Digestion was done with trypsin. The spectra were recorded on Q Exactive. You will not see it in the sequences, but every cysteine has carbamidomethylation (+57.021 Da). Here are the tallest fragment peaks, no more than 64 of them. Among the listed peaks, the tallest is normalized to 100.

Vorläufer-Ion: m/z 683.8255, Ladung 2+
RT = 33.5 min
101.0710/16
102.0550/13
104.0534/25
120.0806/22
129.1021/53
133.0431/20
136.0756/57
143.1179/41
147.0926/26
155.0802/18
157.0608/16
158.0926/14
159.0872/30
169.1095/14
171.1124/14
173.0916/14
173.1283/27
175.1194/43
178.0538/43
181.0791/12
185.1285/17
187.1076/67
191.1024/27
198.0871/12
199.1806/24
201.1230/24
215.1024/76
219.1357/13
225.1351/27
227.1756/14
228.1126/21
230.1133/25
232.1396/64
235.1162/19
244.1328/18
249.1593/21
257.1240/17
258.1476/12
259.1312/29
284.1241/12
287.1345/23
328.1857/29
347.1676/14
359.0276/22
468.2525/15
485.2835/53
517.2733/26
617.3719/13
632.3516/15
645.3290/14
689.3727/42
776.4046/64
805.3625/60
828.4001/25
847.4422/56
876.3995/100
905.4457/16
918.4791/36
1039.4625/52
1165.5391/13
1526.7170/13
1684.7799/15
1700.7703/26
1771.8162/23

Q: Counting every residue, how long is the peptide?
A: The peptide is 12 residues long.

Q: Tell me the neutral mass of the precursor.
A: Neutral mass = 2 × (m/z − 1.00728) = 1365.636 Da.

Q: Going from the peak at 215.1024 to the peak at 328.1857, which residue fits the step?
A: The spacing of 113.0833 matches leucine or isoleucine (L/I), whose residue mass is 113.0841.

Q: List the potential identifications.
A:
1. DVLYACQGIDGR	confident, 99%

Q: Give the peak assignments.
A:
101.0710 → immonium Q
133.0431 → immonium C(cam)
136.0756 → immonium Y
158.0926 → y1-NH3
175.1194 → y1
187.1076 → a2
215.1024 → b2
232.1396 → y2
328.1857 → b3
347.1676 → y3
517.2733 → y5
645.3290 → y6
805.3625 → y7
876.3995 → y8
1039.4625 → y9

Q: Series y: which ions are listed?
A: y1, y2, y3, y5, y6, y7, y8 and y9.